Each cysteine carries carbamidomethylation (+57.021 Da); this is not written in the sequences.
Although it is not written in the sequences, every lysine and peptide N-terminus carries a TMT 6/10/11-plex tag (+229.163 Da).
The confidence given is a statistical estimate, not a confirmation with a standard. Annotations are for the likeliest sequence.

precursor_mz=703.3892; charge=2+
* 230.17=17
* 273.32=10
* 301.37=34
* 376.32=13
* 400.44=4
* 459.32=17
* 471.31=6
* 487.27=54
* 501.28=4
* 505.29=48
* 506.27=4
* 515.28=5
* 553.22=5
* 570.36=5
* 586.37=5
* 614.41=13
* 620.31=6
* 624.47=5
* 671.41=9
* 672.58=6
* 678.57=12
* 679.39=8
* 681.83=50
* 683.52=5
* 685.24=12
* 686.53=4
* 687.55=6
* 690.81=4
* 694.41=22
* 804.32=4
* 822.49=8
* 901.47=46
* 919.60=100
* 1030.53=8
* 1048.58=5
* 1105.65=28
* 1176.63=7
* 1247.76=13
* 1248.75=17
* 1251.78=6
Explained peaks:
y1 +K	376.32
y2 +E	505.29
y3 +D	620.31
y5 +TT	822.49
y6 +P	919.60
y7 +W	1105.65
y7^2+	553.22
b1 +A	301.37
b2 +W	487.27
b4 +PT	685.24
b6 +TD	901.47
b7 +E	1030.53
y5-18	804.32
a1	273.32
a2	459.32
precursor-18^2+	694.41
y2 isotope	506.27
ID: AWPTTDEK (confident)
Modifications: only the fixed ones
Elemental formula: C58[13C]8H102N12[15N]2O19
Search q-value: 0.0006
Source protein: Uncharacterized protein (PAPYR_4142, A0ABQ8UKK9)
Species: Paratrimastix pyriformis
Measured neutral mass: 1404.764 Da
Residues the ladder does not order: none

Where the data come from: Taxonomy: Paratrimastix pyriformis. Sample details: material: cells; tmt channels: differential centrifugation subcellular fractions (LOPIT). Proteins were subjected to digestion with trypsin. Data were collected with CID fragmentation on Orbitrap Fusion. Low-resolution MS/MS; allow 0.5 m/z on fragment masses.